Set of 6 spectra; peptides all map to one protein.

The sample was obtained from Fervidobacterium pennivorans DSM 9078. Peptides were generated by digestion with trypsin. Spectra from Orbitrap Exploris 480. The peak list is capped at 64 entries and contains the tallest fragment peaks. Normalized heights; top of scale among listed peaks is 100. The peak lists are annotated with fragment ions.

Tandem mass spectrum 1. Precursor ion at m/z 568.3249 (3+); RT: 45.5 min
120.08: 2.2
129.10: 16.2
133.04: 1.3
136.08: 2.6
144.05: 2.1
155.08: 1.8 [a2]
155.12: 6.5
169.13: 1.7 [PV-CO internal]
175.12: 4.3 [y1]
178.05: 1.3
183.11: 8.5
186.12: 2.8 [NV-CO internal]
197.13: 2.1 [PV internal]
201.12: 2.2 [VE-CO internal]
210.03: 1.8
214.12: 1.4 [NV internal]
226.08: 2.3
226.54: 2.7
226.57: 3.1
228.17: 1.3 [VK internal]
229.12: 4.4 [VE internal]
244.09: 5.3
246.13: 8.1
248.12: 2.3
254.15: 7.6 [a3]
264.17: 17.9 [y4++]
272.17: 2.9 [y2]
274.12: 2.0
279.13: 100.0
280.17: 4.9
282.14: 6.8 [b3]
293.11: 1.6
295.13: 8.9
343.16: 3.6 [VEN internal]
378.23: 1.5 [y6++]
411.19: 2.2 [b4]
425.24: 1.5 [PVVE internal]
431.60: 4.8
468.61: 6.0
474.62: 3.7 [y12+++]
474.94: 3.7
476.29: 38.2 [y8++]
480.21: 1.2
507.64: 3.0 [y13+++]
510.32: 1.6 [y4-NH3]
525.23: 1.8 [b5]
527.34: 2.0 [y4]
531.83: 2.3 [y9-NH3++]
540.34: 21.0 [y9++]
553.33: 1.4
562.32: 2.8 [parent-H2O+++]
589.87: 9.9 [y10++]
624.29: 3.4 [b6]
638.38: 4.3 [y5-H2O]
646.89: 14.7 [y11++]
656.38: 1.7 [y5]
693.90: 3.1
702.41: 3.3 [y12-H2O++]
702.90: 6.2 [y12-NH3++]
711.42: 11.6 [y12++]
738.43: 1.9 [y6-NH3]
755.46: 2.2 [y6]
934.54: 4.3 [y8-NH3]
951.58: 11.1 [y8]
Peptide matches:
1. [Gln->pyro-Glu]-QAVENVKPVVEVRPR (secure)

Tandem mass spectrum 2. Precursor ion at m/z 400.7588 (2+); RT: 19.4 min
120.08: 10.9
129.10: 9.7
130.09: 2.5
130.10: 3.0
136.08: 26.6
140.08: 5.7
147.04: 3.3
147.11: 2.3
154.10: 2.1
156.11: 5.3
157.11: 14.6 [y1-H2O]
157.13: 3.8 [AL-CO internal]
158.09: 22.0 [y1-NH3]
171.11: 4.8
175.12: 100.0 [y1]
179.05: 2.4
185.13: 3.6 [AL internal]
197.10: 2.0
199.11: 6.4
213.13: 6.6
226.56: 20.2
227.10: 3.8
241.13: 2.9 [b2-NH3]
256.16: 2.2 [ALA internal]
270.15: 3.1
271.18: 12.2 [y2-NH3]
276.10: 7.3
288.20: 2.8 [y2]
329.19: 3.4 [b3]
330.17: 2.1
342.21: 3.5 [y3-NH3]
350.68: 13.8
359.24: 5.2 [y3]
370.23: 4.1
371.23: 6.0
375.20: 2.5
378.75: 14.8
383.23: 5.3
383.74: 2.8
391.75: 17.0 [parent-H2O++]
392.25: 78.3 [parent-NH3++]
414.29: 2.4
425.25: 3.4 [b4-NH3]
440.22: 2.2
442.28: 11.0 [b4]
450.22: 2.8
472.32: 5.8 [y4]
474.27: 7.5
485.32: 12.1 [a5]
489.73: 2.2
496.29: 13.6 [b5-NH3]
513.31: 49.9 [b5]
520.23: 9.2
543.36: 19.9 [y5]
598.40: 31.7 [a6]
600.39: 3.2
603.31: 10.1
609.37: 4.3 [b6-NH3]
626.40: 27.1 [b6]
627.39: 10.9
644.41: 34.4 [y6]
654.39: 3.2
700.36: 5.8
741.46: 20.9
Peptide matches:
1. RTALAIR (secure)

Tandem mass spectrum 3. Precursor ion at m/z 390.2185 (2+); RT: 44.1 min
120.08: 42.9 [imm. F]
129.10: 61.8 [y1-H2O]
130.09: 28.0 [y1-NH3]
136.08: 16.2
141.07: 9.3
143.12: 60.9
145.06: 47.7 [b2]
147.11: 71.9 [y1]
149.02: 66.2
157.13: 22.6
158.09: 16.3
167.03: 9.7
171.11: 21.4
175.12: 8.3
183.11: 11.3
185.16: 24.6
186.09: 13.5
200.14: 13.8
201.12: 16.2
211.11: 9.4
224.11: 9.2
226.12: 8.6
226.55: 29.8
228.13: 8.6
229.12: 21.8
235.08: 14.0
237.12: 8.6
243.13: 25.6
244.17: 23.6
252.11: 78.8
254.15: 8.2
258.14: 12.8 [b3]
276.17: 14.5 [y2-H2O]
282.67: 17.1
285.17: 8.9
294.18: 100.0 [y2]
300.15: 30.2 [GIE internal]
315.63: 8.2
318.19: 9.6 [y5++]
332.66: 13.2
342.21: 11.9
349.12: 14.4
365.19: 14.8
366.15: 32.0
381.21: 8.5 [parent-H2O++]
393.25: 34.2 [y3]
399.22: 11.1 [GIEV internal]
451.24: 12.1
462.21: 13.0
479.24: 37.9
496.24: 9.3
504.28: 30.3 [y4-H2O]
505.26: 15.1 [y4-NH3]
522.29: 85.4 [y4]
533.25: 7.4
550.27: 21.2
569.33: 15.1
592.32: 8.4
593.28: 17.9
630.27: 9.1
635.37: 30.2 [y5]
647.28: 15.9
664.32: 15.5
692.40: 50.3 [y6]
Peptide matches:
1. SGIEVFK (secure)

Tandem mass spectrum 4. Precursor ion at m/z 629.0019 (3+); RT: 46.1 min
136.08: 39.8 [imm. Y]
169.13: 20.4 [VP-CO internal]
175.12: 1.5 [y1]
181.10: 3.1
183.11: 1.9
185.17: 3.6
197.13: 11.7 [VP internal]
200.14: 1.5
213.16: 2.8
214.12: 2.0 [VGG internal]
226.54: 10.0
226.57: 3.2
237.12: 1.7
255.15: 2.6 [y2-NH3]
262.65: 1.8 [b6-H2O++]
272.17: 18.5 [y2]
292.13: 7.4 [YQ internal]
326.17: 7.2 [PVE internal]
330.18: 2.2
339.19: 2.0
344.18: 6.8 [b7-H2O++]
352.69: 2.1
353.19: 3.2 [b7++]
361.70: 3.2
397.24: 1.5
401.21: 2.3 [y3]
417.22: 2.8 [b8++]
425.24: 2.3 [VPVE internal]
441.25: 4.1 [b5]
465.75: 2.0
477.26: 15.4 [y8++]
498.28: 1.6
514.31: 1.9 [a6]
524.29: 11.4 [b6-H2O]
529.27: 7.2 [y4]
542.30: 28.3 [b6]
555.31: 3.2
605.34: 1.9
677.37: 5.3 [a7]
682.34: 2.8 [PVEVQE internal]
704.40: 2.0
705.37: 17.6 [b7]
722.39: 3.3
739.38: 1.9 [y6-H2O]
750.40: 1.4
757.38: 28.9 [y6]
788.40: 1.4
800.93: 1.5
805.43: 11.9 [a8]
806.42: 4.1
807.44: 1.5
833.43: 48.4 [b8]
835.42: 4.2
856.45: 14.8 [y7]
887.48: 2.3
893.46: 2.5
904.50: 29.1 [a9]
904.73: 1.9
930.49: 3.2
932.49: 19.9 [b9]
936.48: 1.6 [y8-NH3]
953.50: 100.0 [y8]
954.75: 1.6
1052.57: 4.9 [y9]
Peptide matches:
1. RVGGATYQVPVEVQEPR (secure)

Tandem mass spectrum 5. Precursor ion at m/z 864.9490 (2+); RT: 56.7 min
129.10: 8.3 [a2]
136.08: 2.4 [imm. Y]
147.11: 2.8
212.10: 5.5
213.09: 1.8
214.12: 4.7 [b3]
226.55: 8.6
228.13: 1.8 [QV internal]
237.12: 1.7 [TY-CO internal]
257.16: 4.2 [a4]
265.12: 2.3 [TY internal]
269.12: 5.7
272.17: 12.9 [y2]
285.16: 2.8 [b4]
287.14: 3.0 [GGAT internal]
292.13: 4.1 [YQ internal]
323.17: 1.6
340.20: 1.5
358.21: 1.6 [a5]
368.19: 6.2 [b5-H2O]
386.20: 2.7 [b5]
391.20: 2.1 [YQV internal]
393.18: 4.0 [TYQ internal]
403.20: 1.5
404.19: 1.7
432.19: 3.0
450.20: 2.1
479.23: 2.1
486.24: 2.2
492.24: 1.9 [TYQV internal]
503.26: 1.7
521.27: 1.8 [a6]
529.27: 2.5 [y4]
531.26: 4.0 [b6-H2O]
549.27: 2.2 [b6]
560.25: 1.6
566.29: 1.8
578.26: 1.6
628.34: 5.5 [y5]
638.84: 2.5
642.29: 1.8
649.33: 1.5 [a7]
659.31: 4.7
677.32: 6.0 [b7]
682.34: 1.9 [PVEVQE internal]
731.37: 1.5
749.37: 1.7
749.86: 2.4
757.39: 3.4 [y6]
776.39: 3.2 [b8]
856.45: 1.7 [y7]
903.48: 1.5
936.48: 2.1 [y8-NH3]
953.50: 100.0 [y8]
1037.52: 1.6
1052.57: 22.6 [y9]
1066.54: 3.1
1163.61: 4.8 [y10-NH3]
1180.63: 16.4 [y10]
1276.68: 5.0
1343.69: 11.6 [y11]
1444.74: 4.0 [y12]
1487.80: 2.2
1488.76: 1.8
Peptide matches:
1. VGGATYQVPVEVQEPR (secure)

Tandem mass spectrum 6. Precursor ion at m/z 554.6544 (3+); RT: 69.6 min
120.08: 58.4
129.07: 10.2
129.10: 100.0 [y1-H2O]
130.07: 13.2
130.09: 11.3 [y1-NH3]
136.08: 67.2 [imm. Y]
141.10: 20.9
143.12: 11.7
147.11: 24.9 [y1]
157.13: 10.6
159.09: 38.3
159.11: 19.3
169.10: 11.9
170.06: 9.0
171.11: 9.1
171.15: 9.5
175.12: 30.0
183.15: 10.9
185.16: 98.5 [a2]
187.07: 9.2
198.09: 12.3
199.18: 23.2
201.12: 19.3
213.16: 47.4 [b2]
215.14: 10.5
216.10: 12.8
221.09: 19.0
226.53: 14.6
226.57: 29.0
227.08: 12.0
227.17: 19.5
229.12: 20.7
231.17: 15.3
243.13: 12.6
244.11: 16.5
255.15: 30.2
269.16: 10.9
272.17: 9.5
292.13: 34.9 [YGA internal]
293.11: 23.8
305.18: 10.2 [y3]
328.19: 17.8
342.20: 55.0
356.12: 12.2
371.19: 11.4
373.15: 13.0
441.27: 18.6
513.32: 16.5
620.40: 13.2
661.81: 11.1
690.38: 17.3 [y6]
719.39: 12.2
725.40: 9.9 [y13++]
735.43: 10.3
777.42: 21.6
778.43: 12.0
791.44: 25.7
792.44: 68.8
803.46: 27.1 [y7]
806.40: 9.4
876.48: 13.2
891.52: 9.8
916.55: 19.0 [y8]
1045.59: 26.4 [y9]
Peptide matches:
1. IVYGAIEILEQKTGK (secure)

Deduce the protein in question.
Small ribosomal subunit protein uS7 (rpsG, H9UDA1).

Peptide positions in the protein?
IVYGAIEILEQKTGK (41-55), SGIEVFK (56-62), QAVENVKPVVEVRPR (63-77), RVGGATYQVPVEVQEPR (78-94), VGGATYQVPVEVQEPR (79-94), RTALAIR (95-101).

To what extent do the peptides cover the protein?
covered=61; length=155 residues; coverage=39%